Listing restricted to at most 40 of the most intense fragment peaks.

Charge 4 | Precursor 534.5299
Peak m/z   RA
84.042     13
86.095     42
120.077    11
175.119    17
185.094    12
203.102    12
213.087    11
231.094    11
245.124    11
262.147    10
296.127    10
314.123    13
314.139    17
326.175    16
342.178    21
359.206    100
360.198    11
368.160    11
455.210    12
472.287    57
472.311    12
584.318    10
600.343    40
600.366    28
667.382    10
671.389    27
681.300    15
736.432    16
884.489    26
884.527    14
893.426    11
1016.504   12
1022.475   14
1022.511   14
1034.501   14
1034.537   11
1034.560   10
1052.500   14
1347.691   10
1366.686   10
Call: ETIELVHTEPTDVAQLPSR
Certainty: probable, 90%
Formula: C92H151N25O33; Error: -0.1 ppm; Explained intensity: 55%; Cleavages seen: 7 of 18; Organism: Homo sapiens; Residues the ladder does not order: E1-T2, I3-V13
Peak annotations: 86.095 L/I immonium, 175.119 y1, 203.102 a2, 213.087 b2-H2O, 231.094 b2, 245.124 y2-NH3, 262.147 y2, 326.175 b3-H2O, 342.178 y3-NH3, 359.206 y3, 455.210 b4-H2O, 472.287 y4, 600.343 y5, 671.389 y6, 1034.501 b9-H2O

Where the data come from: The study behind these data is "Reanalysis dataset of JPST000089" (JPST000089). The specimen is from Homo sapiens. Sample details: strain: TIG-120; material: dermal fibroblast cells. The peptides come from proteins digested with trypsin. Spectrometer: TripleTOF 5600.